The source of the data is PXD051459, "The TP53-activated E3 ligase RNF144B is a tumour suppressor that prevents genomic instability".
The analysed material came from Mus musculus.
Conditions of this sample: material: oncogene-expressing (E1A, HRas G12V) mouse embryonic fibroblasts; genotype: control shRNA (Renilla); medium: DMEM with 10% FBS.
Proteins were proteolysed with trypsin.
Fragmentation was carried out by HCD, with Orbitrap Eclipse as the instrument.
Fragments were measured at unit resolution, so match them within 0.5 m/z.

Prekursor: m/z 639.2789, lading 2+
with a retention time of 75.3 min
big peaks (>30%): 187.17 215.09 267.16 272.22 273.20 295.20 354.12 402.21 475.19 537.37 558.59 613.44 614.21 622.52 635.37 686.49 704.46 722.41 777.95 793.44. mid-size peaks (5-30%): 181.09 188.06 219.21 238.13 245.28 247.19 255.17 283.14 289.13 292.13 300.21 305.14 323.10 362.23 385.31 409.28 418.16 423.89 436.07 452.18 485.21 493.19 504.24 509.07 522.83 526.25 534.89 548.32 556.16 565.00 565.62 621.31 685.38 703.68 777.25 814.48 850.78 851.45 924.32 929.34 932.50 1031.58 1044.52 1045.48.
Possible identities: {"(pyro)-QELMASMEEAR": "very high, 99%"}
PTMs: cyclisation to pyroglutamate on the N-terminus
Formula: C51H84N14O20S2
Mass error: +0.4 ppm
Matched intensity: 17%
Backbone bonds with an ion: 5 of 10
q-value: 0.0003
Species: Mus musculus
Stretches of unproven order: Q1-L3, E8-R11
Ion assignments: 504.24: y_4, 635.37: y_5, 722.41: y_6, 793.44: y_7, 924.32: y_8, 354.12: b_3, 485.21: b_4, 556.16: b_5